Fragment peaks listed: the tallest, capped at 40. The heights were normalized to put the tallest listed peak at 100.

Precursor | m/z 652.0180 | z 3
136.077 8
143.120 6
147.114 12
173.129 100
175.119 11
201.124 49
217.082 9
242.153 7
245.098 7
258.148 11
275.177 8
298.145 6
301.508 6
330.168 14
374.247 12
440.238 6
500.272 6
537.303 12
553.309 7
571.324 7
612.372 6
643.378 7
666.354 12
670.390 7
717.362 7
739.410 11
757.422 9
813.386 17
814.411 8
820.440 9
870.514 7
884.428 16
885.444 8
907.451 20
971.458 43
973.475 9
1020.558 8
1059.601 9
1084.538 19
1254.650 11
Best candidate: SIVSELAGLLSAM[Oxidation]EYVQK
Conf.: very strong
Next best: nothing close
Modified residues: oxidation on M13 | Formula: C86H144N20O29S | Error: +9.9 ppm | Matched intensity: 71% | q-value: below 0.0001 | From protein: Signal transducer and activator of transcription 3 (STAT3, P40763) | Residues: 216-233 | Organism: Homo sapiens | Neutral mass: 1953.032 Da | Residues whose order the peaks leave open: S1-I2, V3-A7
Fragment matches:
136.077 8 imm(Y)
143.120 6 n/a
147.114 12 y1
173.129 100 a2
175.119 11 n/a
201.124 49 b2
217.082 9 int(SE)
242.153 7 int(LAG)
245.098 7 n/a
258.148 11 y2-NH3
275.177 8 y2
298.145 6 n/a
301.508 6 n/a
330.168 14 int(SEL)
374.247 12 y3
440.238 6 n/a
500.272 6 n/a
537.303 12 y4
553.309 7 n/a
571.324 7 n/a
612.372 6 n/a
643.378 7 n/a
666.354 12 y5
670.390 7 n/a
717.362 7 n/a
739.410 11 b8-H2O
757.422 9 b8
813.386 17 y6
814.411 8 n/a
820.440 9 n/a
870.514 7 b9
884.428 16 y7
885.444 8 n/a
907.451 20 n/a
971.458 43 y8
973.475 9 n/a
1020.558 8 n/a
1059.601 9 n/a
1084.538 19 y9
1254.650 11 y11

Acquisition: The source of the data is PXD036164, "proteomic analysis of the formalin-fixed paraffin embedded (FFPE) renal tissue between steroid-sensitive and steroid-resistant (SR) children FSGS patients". The sample comes from Homo sapiens. Sample details: material: kidney biopsy, formalin-fixed paraffin-embedded; clinical group: focal segmental glomerulosclerosis (children). Proteins were subjected to digestion with trypsin. Fragmentation by HCD; spectra measured on Q Exactive HF.